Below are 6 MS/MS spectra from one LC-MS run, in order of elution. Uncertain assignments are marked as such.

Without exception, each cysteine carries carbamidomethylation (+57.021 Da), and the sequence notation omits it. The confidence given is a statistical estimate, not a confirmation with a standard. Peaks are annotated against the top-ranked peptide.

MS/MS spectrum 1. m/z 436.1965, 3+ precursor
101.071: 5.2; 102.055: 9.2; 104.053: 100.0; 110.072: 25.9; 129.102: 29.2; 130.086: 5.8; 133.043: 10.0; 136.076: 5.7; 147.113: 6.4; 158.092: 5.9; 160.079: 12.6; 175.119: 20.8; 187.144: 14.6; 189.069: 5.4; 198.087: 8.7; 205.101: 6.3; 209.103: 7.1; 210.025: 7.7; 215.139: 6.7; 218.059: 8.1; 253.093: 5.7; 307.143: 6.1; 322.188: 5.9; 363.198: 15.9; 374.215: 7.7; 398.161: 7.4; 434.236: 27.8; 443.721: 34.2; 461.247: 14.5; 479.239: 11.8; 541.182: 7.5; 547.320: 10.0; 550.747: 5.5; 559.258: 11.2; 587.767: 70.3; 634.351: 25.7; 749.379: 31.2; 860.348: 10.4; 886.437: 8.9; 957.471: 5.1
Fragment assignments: 147.113 -> y1+ | 307.143 -> y2+ | 860.348 -> y7+ | 129.102 -> y1-H2O+ | 130.086 -> y1-NH3+ | 205.101 -> a2+ | 102.055 -> imm. E | 104.053 -> imm. M | 110.072 -> imm. H | 133.043 -> imm. C(cam)
Leading candidate: MTTIATEHDCK
Estimated probability: 0.65
Not ruled out: something else - 0.35
Neutral mass: 1305.568 Da

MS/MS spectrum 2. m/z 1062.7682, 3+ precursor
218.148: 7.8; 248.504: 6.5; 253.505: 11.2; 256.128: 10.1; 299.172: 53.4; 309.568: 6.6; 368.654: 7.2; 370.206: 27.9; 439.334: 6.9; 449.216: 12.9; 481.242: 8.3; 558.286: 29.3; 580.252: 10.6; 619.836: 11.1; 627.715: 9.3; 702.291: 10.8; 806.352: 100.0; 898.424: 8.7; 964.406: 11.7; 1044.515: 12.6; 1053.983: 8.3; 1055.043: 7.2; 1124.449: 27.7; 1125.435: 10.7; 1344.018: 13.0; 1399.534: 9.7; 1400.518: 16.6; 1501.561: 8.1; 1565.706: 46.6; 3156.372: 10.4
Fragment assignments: -
Leading candidate: unknown
Neutral mass: 3185.283 Da

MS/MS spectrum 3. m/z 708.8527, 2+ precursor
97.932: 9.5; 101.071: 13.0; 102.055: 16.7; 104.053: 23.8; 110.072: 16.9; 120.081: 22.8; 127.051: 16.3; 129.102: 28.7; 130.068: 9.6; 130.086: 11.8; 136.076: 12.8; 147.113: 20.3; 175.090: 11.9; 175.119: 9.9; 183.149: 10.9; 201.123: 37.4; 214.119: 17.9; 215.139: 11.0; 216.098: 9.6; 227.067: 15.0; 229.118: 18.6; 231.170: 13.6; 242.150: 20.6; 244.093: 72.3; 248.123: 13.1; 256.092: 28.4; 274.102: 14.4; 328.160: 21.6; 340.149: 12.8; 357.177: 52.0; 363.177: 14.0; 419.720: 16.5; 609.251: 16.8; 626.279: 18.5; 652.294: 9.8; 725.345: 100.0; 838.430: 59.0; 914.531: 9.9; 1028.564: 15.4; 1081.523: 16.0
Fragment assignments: -
Leading candidate: unidentified
Neutral mass: 1415.691 Da

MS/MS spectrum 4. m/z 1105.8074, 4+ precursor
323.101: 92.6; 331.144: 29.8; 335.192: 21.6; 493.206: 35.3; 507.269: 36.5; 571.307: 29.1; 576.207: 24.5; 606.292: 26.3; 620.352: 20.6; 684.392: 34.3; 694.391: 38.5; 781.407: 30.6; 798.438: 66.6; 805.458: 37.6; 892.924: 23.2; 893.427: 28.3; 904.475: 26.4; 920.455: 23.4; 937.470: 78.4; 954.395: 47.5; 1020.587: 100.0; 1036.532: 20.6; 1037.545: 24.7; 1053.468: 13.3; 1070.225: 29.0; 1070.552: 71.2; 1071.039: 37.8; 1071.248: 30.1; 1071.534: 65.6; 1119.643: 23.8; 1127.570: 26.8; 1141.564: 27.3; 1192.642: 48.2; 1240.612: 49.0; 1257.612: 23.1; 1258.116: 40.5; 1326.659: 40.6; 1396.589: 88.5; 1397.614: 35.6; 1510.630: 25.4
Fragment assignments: -
Leading candidate: unknown
Neutral mass: 4419.200 Da

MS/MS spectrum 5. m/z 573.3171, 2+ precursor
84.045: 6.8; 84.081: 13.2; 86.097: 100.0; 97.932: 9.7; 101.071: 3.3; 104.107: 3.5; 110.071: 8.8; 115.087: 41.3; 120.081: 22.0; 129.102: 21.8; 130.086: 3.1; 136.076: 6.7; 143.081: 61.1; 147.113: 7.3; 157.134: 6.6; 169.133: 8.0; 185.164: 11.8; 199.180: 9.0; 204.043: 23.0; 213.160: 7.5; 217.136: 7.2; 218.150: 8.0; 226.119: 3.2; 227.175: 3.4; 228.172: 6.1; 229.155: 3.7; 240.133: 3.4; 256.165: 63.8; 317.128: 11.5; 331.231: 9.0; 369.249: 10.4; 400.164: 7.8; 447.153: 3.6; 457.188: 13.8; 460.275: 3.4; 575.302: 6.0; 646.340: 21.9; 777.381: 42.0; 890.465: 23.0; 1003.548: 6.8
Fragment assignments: -
Leading candidate: unassigned
Neutral mass: 1144.620 Da

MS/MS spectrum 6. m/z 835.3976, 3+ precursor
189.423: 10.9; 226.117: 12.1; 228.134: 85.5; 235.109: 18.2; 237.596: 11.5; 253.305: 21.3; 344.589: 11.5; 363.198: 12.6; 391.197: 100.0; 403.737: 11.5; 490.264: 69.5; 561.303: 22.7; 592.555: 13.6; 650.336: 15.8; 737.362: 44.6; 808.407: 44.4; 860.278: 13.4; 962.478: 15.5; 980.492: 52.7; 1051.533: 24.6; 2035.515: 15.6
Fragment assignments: -
Leading candidate: not identified
Neutral mass: 2503.171 Da

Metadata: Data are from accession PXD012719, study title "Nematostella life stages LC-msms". This one is from Nematostella vectensis. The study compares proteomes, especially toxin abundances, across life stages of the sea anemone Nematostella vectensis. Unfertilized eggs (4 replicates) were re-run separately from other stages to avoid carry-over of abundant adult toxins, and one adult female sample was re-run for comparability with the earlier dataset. Digestion enzyme: trypsin. Instrument and fragmentation method: Q Exactive, HCD.